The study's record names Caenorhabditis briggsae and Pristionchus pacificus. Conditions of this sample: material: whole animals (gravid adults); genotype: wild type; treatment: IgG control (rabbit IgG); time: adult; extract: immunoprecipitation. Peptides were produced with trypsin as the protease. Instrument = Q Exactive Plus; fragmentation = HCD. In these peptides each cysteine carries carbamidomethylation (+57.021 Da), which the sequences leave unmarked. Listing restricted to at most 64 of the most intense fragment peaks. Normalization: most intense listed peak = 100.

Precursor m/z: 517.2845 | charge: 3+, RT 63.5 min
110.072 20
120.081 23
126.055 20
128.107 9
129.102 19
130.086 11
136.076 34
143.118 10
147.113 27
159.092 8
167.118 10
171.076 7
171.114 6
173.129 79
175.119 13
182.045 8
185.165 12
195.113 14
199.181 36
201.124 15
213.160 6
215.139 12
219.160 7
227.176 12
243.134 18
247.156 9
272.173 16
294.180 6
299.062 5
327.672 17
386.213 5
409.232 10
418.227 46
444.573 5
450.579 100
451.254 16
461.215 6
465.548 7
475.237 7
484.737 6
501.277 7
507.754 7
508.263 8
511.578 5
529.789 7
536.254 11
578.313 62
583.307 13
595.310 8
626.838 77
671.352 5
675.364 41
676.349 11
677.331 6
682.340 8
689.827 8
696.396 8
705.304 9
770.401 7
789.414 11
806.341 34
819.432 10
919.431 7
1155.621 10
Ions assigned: {"147.113": "y1", "294.180": "y2", "583.307": "y5", "696.396": "y6", "501.277": "y9^2+", "529.789": "y10^2+", "1155.621": "y11", "578.313": "y11^2+", "626.838": "y12^2+", "418.227": "y12^3+", "675.364": "y13^2+", "450.579": "y13^3+", "201.124": "b2", "129.102": "y1-H2O", "130.086": "y1-NH3", "173.129": "a2", "110.072": "immonium H", "120.081": "immonium F"}
Best hit: SIPPPGPAHLTTSFK
Match probability: 99%
Other candidates: none in contention
Modified residues: none; Calculated monoisotopic mass: 1548.8300 Da; Precursor error: +1.1 ppm; Matched intensity: 53%; Backbone bonds with an ion: 9 of 14; Source protein: Cle-1 (WBGene00096046, A0A2A6CIR4); Taxon: Pristionchus pacificus; Precursor neutral mass: 1548.832 Da; Residues the ladder does not order: S1-I2, P7-H9, T11-S13